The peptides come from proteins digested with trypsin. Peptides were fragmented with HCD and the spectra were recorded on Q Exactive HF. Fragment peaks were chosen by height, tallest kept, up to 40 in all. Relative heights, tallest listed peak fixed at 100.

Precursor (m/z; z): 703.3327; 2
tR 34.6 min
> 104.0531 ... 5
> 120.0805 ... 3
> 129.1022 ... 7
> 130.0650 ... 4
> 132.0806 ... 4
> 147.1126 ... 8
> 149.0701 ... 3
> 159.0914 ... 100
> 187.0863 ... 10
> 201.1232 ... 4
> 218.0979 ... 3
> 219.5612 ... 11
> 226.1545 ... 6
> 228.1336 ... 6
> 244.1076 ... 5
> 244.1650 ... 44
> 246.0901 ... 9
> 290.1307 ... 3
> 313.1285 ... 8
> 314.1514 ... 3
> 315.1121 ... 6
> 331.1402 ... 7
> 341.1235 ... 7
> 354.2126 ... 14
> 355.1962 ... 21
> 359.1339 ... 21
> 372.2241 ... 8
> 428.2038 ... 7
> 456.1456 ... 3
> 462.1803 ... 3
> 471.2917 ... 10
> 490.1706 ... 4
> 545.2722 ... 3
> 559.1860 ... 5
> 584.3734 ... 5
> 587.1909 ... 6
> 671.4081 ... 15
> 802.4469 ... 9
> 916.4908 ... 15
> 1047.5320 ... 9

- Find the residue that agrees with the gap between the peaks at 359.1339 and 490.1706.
  Spacing 131.0367 -> methionine (M), residue mass 131.0405.

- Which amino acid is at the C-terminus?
  K = lysine.

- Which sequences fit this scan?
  {"N(deam)GWMNMSIVQPK": "98%"}

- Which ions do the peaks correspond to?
  147.1126 y1, 244.1650 y2, 372.2241 y3, 471.2917 y4, 584.3734 y5, 671.4081 y6, 802.4469 y7, 916.4908 y8, 1047.5320 y9, 359.1339 b3, 490.1706 b4, 129.1022 y1-H2O, 226.1545 y2-H2O, 354.2126 y3-H2O, 355.1962 y3-NH3, 341.1235 b3-H2O, 587.1909 b5-NH3, 331.1402 a3, 462.1803 a4, 201.1232 SI internal, 228.1336 VQ internal, 244.1076 GW internal, 246.0901 MN internal, 104.0531 imm(M), 159.0914 imm(W)

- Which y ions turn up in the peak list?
  y1, y2, y3, y4, y5, y6, y7, y8 and y9.

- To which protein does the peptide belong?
  Parasitophorous vacuolar protein 2 (PF3D7_1226900, Q8I5E9), residues 57 to 68.

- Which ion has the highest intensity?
  The annotation at m/z 159.0914 is imm(W), which stands for the immonium ion of tryptophan.

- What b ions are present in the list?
  b3 and b4.